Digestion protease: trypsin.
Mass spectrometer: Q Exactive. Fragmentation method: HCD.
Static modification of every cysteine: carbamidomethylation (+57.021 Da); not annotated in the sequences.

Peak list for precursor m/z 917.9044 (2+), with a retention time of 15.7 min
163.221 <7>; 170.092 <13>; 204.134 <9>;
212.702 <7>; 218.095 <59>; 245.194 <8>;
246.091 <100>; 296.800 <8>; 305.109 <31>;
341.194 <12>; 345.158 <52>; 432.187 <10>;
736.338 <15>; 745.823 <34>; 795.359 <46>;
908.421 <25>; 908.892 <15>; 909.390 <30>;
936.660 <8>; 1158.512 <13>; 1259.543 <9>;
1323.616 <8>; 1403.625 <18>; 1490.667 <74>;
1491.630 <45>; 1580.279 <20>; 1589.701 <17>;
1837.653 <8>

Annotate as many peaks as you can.
204.13 -> y2, 341.19 -> y3, 736.34 -> y6, 908.42 -> y8, 1158.51 -> y10, 1259.54 -> y11, 1403.63 -> y13, 1490.67 -> y14, 745.82 -> y14²⁺, 1589.70 -> y15, 795.36 -> y15²⁺, 246.09 -> b2, 345.16 -> b3, 432.19 -> b4, 218.10 -> a2, 908.89 -> prec-H2O²⁺, 909.39 -> prec-NH3²⁺

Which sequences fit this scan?
NMVSGSTSYTAHEEHGK (confidence 0.99)

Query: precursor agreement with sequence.
Theoretical m/z = 917.9049, thus error = -0.5 ppm.